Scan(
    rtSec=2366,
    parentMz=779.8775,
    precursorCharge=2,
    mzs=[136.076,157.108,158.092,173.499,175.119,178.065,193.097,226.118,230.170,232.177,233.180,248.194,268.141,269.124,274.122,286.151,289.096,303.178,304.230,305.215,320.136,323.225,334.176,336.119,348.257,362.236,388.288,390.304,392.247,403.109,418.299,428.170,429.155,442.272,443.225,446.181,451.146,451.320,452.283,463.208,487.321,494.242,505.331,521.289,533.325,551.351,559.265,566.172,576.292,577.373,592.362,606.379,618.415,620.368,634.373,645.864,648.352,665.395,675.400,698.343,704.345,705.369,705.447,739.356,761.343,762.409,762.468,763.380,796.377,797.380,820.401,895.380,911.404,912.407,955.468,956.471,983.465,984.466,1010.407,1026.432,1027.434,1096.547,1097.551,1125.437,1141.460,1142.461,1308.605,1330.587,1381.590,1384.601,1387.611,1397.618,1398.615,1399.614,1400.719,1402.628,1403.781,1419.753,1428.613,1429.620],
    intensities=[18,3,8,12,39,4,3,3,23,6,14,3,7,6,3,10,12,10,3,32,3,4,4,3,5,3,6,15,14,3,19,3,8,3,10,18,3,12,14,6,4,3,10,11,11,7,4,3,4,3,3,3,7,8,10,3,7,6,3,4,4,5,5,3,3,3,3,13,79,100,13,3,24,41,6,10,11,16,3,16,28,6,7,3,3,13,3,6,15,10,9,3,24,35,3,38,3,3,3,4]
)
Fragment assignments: y1 +R = 175.119; y2 +Q = 303.178; y3 +C(cam) = 463.208; y4 +L = 576.292; y5 +Y = 739.356; y6 +G = 796.377; y7 +D = 911.404; y8 +D = 1026.432; y9 +D = 1141.460; b1 +(tmtpro)-I = 418.299; b2 +D = 533.325; b3 +D = 648.352; b4 +D = 763.380; b5 +G = 820.401; b6 +Y = 983.465; b7 +L = 1096.547; y1-H2O = 157.108; y1-NH3 = 158.092; y2-NH3 = 286.151; y3-NH3 = 446.181; y4-NH3 = 559.265; a1 = 390.304; a2 = 505.331; a6 = 955.468; int. GYL = 334.176; int. DGY = 336.119; int. DDDG = 403.109; int. DDGY = 451.146; imm. Y = 136.076; tag ion = 305.215; b7 M+1 = 1097.551
Peptide call: (tmtpro)-IDDDGYLC(cam)QR, 0.99
PTMs: a TMTpro tag on the N-terminus and carbamidomethylation on C8
Elemental formula: C59[13C]7H104N16[15N]2O23S
Calculated mass: 1557.7418 Da
Cleavages seen: 9 of 9
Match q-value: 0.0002
Source protein: Teneurin-2 (Tenm2, Q9R1K2)
Residues: 2264-2273
Organism: Rattus norvegicus

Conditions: The analysed material came from Rattus norvegicus. Recorded for this sample: material: whole brain. The proteins underwent trypsin digestion. Instrument: Orbitrap Fusion; fragmentation: HCD.